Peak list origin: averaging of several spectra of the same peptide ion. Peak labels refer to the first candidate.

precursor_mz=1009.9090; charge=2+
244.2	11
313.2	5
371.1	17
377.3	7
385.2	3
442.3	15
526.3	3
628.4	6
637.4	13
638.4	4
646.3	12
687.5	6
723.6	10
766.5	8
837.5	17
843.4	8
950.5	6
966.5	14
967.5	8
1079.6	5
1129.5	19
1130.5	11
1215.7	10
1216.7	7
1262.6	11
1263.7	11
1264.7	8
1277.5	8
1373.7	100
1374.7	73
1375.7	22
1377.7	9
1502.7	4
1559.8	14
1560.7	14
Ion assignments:
377.3,y3+ +AMR
637.4,y5+ +ME
766.5,y6+ +E
837.5,y7+ +A
966.5,y8+ +E
1129.5,y9+ +Y
1373.7,y11+ +PF
687.5,y11++
1502.7,y12+ +E
1559.8,y13+ +G
646.3,b7+
371.1,b4-H2O+
442.3,b5-H2O+
628.4,b7-H2O+
638.4,y5+ isotope
967.5,y8+ isotope
1130.5,y9+ isotope
1374.7,y11+ isotope
1560.7,y13+ isotope
Sequence: ESDGAGEPFYEAEMEAMR
P(correct): 99%
Modifications: none | Elemental formula: C84H123N21O33S2 | Order not fixed by the main ion series: E1-A5, P8-F9, M14-E15, A16-R18

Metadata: The sample analysed here came from Zea mays. The method of fragmentation was HCD. Fragment masses are of low resolution, good to about 0.5 m/z.